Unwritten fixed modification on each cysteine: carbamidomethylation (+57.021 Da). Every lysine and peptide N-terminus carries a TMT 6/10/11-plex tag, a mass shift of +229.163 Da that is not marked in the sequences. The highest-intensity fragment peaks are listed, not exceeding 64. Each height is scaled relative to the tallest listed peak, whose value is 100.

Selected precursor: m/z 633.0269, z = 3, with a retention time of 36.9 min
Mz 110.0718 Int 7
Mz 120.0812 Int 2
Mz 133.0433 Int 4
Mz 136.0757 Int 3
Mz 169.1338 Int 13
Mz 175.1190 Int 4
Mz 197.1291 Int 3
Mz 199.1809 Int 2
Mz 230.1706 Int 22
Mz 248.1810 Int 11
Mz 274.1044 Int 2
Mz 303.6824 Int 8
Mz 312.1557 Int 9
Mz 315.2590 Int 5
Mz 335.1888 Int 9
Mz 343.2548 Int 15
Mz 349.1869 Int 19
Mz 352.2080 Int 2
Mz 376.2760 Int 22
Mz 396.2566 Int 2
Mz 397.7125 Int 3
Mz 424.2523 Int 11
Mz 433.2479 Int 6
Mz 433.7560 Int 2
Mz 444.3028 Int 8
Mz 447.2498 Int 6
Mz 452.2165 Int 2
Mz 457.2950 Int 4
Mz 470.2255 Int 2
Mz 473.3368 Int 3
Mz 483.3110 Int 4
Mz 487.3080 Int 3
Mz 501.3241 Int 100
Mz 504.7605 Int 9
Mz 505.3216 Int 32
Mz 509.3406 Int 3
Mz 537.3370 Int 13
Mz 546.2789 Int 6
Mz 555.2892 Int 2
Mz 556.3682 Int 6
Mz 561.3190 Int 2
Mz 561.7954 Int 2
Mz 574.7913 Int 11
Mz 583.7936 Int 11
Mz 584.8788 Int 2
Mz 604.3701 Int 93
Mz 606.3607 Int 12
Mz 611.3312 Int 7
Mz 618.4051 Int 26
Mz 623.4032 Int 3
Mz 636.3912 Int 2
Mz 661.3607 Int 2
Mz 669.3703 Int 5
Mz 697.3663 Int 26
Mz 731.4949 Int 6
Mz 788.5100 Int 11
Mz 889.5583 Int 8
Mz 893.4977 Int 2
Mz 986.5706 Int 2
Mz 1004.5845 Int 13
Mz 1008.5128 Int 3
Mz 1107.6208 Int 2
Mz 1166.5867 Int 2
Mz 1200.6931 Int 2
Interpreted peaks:
505.3216 y2
618.4051 y3
697.3663 b4
376.2760 y1
230.1706 intact tag
349.1869 b4++
537.3370 b3
169.1338 internal PV-CO
1004.5845 y7
788.5100 y5
424.2523 b2
574.7913 b9-H2O++
583.7936 b9++
504.7605 b7++
312.1557 internal PVD
889.5583 y6
110.0718 H immonium
447.2498 b6++
546.2789 b8-H2O++
731.4949 y4
669.3703 a4
133.0433 C(cam) immonium
509.3406 a3
487.3080 y2-H2O
197.1291 internal PV
1008.5128 b7
397.7125 b5++
470.2255 internal PVDTG
555.2892 b8++
893.4977 b6
1166.5867 b9
274.1044 internal DTG
1200.6931 y9
396.2566 a2
986.5706 y7-H2O
Possible identities:
* GHLCPVDTGLIEK	99%
Elemental formula: C78[13C]8H143N19[15N]2O24S; Bonds covered: 11 of 12; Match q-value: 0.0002; From protein: DNA (cytosine-5)-methyltransferase 1 (Dnmt1, Q9Z330); Protein positions: 423-435; Neutral mass: 1896.059 Da

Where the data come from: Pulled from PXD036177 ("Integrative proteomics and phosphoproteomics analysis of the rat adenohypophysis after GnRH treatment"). The sample comes from Rattus norvegicus. The sample: material: adenohypophysis; multiplexed conditions: negative control and GnRH (gonadorelin) treated. The protease here was trypsin. MS/MS on Q Exactive HF, fragmentation by HCD.